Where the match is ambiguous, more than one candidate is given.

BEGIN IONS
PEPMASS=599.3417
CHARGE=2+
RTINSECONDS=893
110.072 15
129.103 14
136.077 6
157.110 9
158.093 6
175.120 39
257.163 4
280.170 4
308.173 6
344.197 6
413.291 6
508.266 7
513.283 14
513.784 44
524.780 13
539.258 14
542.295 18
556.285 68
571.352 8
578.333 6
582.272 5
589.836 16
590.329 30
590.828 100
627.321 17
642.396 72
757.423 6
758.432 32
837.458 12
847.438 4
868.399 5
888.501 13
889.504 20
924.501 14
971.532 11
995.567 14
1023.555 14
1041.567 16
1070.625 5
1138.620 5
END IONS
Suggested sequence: RGQVDAPLSVR
Match probability: 99%
Formula: C50H88N18O16
Calculated monoisotopic mass: 1196.6626 Da
Bonds covered: 7 of 10
Protein: NADPH-dependent glutamate synthase beta chain (SAMN02745219_00284, A0A1M6B2G6)
Fragment assignments:
y1-H2O	157.110
y1-NH3	158.093
y1	175.120
y2-NH3	257.163
y3-NH3	344.197
b5-NH3	539.258
b5	556.285
y5	571.352
precursor-H2O++	590.329
precursor-NH3++	590.828
b6	627.321
y6	642.396
y7	757.423
b8	837.458
b9	924.501
a10	995.567
b10	1023.555
y10	1041.567

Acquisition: This sample is of Desulfofundulus sp. TPOSR origin. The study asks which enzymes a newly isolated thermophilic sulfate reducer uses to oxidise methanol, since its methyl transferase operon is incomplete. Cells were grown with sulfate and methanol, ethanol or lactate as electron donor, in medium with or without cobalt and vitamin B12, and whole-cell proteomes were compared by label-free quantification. For digestion, trypsin was used. Precursors were fragmented using HCD; instrument: Orbitrap Exploris 480.